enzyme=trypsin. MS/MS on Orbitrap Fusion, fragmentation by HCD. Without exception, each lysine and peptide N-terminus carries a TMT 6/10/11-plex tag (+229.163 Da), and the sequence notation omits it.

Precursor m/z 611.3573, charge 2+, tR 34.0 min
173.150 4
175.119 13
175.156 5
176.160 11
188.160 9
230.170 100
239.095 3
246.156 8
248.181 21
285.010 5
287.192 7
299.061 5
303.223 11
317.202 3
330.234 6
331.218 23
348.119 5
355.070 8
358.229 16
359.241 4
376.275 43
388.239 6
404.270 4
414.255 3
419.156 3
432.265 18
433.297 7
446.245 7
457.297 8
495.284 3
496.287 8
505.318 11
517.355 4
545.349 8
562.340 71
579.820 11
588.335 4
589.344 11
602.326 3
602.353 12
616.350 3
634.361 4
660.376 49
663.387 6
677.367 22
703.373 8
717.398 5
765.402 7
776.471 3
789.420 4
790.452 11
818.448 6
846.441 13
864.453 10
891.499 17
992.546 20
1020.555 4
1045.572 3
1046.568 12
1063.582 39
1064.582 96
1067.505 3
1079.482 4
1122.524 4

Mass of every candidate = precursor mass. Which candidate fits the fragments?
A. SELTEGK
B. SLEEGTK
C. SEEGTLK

Answer: A
Per candidate, the matched b and y ions number 10 for A, 4 for B and 5 for C.

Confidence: 0.99
Assigned peaks:
230.170: tag ion
317.202: b_1
376.275: y_1
433.297: y_2
446.245: b_2
562.340: y_3
602.353: p-H2O 2+
660.376: b_4
663.387: y_4
776.471: y_5
789.420: b_5
818.448: a_6
846.441: b_6